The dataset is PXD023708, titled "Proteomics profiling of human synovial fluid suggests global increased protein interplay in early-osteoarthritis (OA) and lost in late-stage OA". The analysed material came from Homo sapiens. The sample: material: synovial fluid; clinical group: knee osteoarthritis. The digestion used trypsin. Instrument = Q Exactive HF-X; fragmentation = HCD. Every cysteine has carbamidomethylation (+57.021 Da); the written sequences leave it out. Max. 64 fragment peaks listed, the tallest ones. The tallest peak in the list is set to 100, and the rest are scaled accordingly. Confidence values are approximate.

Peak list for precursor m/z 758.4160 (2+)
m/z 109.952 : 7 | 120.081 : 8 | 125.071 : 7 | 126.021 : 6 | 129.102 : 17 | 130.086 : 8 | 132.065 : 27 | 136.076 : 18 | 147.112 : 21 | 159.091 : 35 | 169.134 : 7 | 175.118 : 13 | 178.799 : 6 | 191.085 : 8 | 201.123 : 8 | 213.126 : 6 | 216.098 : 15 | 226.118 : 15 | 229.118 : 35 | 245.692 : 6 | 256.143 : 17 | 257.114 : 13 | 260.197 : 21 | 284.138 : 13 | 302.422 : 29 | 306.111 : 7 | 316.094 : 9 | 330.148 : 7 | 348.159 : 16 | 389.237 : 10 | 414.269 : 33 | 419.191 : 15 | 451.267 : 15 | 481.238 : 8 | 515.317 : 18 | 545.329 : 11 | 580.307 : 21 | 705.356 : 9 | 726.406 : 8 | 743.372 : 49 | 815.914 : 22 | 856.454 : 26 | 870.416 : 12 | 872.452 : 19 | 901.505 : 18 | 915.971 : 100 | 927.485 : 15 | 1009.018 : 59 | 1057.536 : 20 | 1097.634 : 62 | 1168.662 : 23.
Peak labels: 147.112 (y1 +K), 260.197 (y2 +L), 414.269 (y4 +PG), 515.317 (y5 +T), 901.505 (y8 +SWI), 1097.634 (y10 +PV), 1168.662 (y11 +A), 201.123 (b2 +LS), 348.159 (b3 +M[+15.9949]), 419.191 (b4 +A), 129.102 (y1-H2O), 130.086 (y1-NH3), 330.148 (b3-H2O), 870.416 (b8-H2O), 306.111 (SM[+15.9949]A internal), 159.091 (immonium W)
Putative IDs: {"LSM[+15.9949]APVSWITPGLK": "99%"}
Modifications: oxidation on M3; Calculated mass: 1514.8167 Da; Explained intensity: 33%; Bond coverage: 8 of 13; Protein: Alpha-1B-glycoprotein (A1BG, P04217); Species: Homo sapiens; Peptide ends: one end was not made by the enzyme; Order taken from the database: L1-S2, P5-V6, S7-I9, P11-G12